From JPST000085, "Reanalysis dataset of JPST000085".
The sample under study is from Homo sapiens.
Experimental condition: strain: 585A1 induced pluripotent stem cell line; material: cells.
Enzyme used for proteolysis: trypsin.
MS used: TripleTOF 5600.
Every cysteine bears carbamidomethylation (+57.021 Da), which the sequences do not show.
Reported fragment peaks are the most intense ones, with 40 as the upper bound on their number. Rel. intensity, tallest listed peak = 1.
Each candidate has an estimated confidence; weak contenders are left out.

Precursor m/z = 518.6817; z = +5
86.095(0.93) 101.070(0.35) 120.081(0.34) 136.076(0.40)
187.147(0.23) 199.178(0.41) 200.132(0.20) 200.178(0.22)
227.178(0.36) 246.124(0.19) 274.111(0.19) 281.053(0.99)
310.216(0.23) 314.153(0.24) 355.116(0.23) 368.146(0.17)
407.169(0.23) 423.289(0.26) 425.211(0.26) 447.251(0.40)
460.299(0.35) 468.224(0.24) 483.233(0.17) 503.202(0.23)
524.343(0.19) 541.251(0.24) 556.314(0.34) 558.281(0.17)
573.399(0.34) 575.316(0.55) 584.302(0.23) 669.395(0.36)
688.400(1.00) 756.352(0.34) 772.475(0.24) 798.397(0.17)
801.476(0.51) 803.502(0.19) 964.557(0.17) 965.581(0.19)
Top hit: IITITGTQDQIQNAQYLLQNSVK
Estimated confidence: strong, 90%
Modified residues: none | Chemical formula: C113H189N31O38 | Error: -3.4 ppm | Bond coverage: 6 of 22 | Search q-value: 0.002 | Taxon: Homo sapiens
What each peak is: {"y6": 688.400, "Imm-L/I": 86.095, "y5": 575.316, "y7": 801.476, "a2": 199.178, "Imm-Y": 136.076, "y4": 447.251, "b2": 227.178, "Imm-Q": 101.070, "b4-H2O": 423.289, "b3-H2O": 310.216, "b5-H2O": 524.343, "y5-NH3": 558.281, "y8": 964.557}